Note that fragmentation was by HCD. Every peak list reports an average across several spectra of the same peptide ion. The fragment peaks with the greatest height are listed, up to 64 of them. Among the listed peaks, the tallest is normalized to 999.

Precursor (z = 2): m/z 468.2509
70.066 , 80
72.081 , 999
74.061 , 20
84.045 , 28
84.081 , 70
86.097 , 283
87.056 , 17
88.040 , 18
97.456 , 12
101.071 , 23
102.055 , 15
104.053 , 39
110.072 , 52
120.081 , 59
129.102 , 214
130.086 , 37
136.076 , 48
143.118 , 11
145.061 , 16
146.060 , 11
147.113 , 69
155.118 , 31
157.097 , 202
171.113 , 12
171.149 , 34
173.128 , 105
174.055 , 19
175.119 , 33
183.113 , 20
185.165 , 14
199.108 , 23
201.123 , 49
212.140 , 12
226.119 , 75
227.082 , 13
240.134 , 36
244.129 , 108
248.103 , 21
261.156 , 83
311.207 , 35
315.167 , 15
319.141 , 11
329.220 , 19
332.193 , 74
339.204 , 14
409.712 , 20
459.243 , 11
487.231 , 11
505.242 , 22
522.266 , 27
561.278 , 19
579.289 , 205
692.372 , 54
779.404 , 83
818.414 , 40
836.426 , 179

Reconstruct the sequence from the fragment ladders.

Neutral mass 934.487 Da (precursor m/z 468.2509, 2+).

y-ion series, C-terminus onward, starting at 19.018 (water plus a proton):
y1 147.113: +128.095 = K
y2 261.156: +114.043 = N
y3 332.193: +71.037 = A
y4 522.266: +190.073 = W(+3.99)
y5 579.289: +57.023 = G
y6 692.372: +113.083 = L/I
y7 779.404: +87.032 = S
y8 836.426: +57.022 = G
MH+ - last y ion: 99.07 = V

Take a proton (1.007) as the start and read the b series from the N-terminus:
b 157.097: +156.090 = a gap (could be R, or G + V, in either order)
b 244.129: +87.032 = S

Matched peptide: VGSLGW(+3.99)ANK. Calculated mass: 934.487 Da. These steps cannot tell L from I.

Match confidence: confident
Labelled peaks: y1 at 147.113, y2 at 261.156, y3 at 332.193, y4 at 522.266, y5 at 579.289, y6 at 692.372, y7 at 779.404, y8 at 836.426, b2 at 157.097, b3 at 244.129, y1-NH3 at 130.086, y3-NH3 at 315.167, y4-NH3 at 505.242, y8-H2O at 818.414, y8-H2O++ at 409.712, b3-H2O at 226.119, b4-H2O at 339.204, a2 at 129.102, parent-H2O++ at 459.243, int LG-CO at 143.118, int GS at 145.061, int LG at 171.113, int SL-CO at 173.128, int SL-H2O at 183.113, int SL at 201.123, int GW(+3.99) at 248.103, int GW(+3.99)A at 319.141, immonium V at 72.081, immonium K-NH3 at 84.081, immonium L/I at 86.097, immonium N at 87.056